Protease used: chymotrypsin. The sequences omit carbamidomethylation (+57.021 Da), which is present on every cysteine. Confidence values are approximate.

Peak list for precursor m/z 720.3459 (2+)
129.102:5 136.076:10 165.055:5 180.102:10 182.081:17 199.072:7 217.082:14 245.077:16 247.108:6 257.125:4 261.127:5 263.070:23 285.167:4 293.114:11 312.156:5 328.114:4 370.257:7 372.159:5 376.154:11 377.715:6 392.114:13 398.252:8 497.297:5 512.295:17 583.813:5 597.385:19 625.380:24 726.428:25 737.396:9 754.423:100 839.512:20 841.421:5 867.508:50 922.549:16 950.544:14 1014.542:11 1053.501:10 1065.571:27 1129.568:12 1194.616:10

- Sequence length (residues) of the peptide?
  11 amino acid residues.

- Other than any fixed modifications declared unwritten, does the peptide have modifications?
  Yes, the peptide has oxidation on M8.

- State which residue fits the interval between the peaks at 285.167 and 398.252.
  Peak-to-peak difference 113.085; matches leucine or isoleucine (L/I), residue mass 113.084.

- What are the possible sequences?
  RQINLELM[+15.9949]DEY
Posterior probability: 99%

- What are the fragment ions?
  {"182.08": "y1 +Y", "285.17": "b2 +RQ", "398.25": "b3 +I", "512.30": "b4 +N", "625.38": "b5 +L", "754.42": "b6 +E", "377.72": "b6(2+)", "867.51": "b7 +L", "1014.54": "b8 +M[+15.9949]", "1129.57": "b9 +D", "293.11": "y2-18", "737.40": "b6-17", "950.54": "b8-64", "1065.57": "b9-64", "1194.62": "b10-64", "370.26": "a3", "597.39": "a5", "726.43": "a6", "839.51": "a7", "217.08": "internal DE-28", "245.08": "internal DE", "261.13": "internal LM[+15.9949]", "263.07": "internal M[+15.9949]D", "376.15": "internal LM[+15.9949]D", "392.11": "internal M[+15.9949]DE", "136.08": "Imm-Y"}

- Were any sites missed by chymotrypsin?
  2 missed: after L5 and L7.